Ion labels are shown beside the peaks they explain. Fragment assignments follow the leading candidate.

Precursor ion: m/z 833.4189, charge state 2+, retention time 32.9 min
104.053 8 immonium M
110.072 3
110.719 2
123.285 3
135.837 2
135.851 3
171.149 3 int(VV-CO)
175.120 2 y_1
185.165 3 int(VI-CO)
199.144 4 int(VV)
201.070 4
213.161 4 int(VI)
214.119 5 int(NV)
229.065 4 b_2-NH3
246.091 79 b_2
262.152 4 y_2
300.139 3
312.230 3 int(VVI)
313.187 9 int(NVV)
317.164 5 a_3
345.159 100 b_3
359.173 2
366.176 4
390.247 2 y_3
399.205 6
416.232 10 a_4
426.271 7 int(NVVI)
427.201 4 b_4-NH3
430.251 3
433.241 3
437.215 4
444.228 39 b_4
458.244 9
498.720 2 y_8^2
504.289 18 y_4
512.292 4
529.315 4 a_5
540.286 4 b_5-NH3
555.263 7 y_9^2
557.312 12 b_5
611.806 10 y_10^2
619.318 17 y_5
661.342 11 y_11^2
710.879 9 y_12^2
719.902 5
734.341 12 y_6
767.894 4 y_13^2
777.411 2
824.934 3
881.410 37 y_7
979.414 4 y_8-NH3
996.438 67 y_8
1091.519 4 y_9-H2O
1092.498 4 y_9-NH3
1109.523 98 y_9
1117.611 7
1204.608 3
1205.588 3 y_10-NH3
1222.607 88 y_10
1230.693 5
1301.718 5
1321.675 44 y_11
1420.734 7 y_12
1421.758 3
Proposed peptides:
* MNVVILDFDDNKSR (prob. 99%)
Mass error: +2.4 ppm
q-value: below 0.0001
From protein: Small ribosomal subunit protein bS1 (Celly_0178, F0RGI8)
Organism: Cellulophaga lytica
Neutral mass: 1664.823 Da
Residues whose order the peaks leave open: none

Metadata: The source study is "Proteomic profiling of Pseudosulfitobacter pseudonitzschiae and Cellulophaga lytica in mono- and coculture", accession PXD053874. Organisms in this study: Cellulophaga lytica and Pseudosulfitobacter pseudonitzschiae. Protein cleavage by trypsin. The peptide ions were fragmented by HCD; the mass spectrometer was Orbitrap Exploris 480.